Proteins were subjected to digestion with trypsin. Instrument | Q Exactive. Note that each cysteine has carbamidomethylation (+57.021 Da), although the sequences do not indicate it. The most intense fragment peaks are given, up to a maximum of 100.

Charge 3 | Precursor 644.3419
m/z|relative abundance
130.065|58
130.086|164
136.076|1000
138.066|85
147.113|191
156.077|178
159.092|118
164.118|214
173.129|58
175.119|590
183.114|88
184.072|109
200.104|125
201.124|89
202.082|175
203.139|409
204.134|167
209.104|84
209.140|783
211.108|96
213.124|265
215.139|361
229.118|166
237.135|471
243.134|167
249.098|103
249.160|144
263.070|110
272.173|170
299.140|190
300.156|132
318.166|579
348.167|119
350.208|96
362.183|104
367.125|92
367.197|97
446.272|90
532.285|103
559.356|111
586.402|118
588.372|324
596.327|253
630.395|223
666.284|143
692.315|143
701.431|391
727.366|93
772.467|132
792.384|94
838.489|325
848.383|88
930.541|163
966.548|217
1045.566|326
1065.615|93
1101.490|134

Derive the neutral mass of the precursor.
It comes to 1930.004 Da, via (m/z − 1.00728) × 3.

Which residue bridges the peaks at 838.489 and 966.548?
It works out to 128.059, which fits glutamine (Q) (residue mass 128.059).

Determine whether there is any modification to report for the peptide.
None.

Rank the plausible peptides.
1) HVEEGNVTVQHAALSALR: 0.99

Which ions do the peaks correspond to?
209.140 → a2
175.119 → y1
237.135 → b2
701.431 → y7
838.489 → y8
630.395 → y6
966.548 → y9
666.284 → b6
348.167 → b3-H2O
559.356 → y5
1065.615 → y10
446.272 → y4
848.383 → b8-H2O

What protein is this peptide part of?
Rap1 GTPase-GDP dissociation stimulator 1 (RAP1GDS1, A0A9L0T351), residues 382 to 399 (not unique: other genes encoding it, 1).

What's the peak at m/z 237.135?
The signal at m/z 237.135 is annotated b2: the first 2 residues (HV), charge 1+.

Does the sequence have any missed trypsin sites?
No site was missed.

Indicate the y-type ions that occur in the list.
y1, y4, y5, y6, y7, y8, y9 and y10.